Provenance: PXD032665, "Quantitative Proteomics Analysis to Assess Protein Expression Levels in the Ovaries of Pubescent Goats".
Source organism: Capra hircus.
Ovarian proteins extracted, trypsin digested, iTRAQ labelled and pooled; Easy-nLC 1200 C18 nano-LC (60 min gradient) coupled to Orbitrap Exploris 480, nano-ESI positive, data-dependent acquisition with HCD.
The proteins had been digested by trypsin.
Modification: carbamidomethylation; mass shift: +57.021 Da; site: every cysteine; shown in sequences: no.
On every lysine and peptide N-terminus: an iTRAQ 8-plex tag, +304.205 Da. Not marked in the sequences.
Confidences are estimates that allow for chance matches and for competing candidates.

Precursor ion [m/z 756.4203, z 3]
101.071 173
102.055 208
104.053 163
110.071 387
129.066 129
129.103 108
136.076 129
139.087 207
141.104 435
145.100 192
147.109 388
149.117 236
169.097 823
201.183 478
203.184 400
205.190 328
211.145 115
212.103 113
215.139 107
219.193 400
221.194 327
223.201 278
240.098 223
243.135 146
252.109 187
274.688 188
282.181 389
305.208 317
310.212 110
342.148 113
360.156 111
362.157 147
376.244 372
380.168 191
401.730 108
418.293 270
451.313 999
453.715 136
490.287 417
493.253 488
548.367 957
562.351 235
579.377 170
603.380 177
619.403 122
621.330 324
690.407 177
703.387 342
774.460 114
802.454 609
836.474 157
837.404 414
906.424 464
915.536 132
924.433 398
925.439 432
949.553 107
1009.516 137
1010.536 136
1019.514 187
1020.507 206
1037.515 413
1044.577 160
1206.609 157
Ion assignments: y1 +K (451.313) | y2 +Q (579.377) | y4 +EQ (836.474) | y5 +L (949.553) | b1 +A (376.244) | b2 +N (490.287) | b3 +M (621.330) | b5 +TD (837.404) | b6 +S (924.433) | b7 +L (1037.515) | y2-NH3 (562.351) | y3-NH3 (690.407) | b6-H2O (906.424) | b7-H2O (1019.514) | b7-NH3 (1020.507) | a7 (1009.516) | LPA internal (282.181) | imm. Q (101.071) | imm. E (102.055) | imm. M (104.053) | tag ion (305.208) | b6 isotope (925.439)
Sequence: ANMTDSLPALLEQQK (99%)
Elemental formula: C84[13C]14H167N25[15N]2O31S
Calculated monoisotopic mass: 2266.2452 Da
Error: -2.7 ppm
Share of listed intensity explained: 39%
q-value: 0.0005
Measured neutral mass: 2266.239 Da
Residues whose order the peaks leave open: T4-D5, P8-L10, E12-Q13